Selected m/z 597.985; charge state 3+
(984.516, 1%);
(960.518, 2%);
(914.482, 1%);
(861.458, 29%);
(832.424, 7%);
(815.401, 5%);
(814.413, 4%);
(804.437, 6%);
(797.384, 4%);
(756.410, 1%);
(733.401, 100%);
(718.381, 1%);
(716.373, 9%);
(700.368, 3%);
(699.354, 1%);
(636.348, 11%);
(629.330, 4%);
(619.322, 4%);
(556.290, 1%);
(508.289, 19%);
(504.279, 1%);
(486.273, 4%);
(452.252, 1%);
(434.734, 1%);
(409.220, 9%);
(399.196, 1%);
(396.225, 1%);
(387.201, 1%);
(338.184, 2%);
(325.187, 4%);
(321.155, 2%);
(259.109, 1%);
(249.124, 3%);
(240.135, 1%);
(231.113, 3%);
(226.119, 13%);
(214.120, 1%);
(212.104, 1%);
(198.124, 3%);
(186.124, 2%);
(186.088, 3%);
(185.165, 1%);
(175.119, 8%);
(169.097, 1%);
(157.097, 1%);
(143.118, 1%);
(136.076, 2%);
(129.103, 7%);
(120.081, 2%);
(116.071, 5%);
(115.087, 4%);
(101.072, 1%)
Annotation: 101.072 Q immonium, 120.081 F immonium, 129.103 internal VG-CO, 136.076 Y immonium, 157.097 internal VG, 169.097 internal AP, 175.119 y(1), 186.088 internal AN, 186.124 internal NV-CO, 198.124 internal PQ-CO, 214.120 internal NV, 226.119 internal PQ, 249.124 a(2), 259.109 b(2)-H2O, 321.155 y(2)-NH3, 325.187 internal PQV, 338.184 y(2), 387.201 b(3)-H2O, 396.225 internal APQV, 409.220 y(3), 486.273 b(4)-H2O, 504.279 b(4), 508.289 y(4), 619.322 y(5)-NH3, 629.330 b(5)-H2O, 636.348 y(5), 700.368 b(6)-H2O, 716.373 y(6)-NH3, 718.381 b(6), 733.401 y(6), 804.437 y(7), 814.413 b(7)-H2O, 815.401 b(7)-NH3, 832.424 b(7), 861.458 y(8), 960.518 y(9)
Candidate: EFKVE[Methyl]ANVGAPQVAYR, probable, 90%
Formula: C81H126N22O24 | Protein's organism: Bacillus subtilis

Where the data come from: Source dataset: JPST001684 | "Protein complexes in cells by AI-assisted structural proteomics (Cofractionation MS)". The sample was prepared from Bacillus subtilis subsp. subtilis str. 168. The sample: strain: 168. The protease used was trypsin. The data come from Q Exactive.